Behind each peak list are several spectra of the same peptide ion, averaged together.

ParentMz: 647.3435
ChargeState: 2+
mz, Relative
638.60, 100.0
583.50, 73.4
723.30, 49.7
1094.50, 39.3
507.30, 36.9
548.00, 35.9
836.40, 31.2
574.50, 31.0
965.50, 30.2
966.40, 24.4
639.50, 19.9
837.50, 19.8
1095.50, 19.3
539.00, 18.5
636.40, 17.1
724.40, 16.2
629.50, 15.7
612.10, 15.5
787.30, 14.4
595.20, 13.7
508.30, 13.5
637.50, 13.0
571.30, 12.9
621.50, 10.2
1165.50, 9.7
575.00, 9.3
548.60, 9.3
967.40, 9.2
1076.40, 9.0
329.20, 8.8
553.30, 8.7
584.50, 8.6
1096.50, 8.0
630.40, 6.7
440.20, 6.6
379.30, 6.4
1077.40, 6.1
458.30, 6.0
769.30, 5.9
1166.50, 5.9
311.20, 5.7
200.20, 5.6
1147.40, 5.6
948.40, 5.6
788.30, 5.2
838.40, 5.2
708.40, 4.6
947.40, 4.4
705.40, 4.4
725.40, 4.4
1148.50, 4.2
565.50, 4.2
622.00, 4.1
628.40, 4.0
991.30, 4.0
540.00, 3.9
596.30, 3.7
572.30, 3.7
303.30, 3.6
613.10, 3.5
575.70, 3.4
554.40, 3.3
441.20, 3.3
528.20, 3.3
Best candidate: AKEELSEGFRK (99%)
Bond coverage: 9 of 10
Source protein: Trimeric intracellular cation channel type A (Tmem38a, A6ZIQ8)
Position in protein: 280-290
Protein's organism: Rattus norvegicus
Interpreted peaks: b2 200.20; y2 303.30; b3-H2O 311.20; b3 329.20; b4-H2O 440.20; b4 458.30; y4 507.30; y4 M+1 508.30; y9^2+ 548.00; b5-H2O 553.30; b5 571.30; b5 M+1 572.30; b10^2+ 574.50; y10^2+ 612.10; y5 636.40; p-H2O^2+ 638.60; y6-H2O 705.40; y6 723.30; y6 M+1 724.40; b7-H2O 769.30; b7 787.30; b7 M+1 788.30; y7 836.40; y7 M+1 837.50; y8-H2O 947.40; y8-NH3 948.40; y8 965.50; b9 991.30; y9 1094.50; y9 M+1 1095.50; b10 1147.40; b10 M+1 1148.50

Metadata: Sample organism: Rattus norvegicus. Fragmentation used: CID. Fragments were measured at unit resolution, so match them within 0.5 m/z.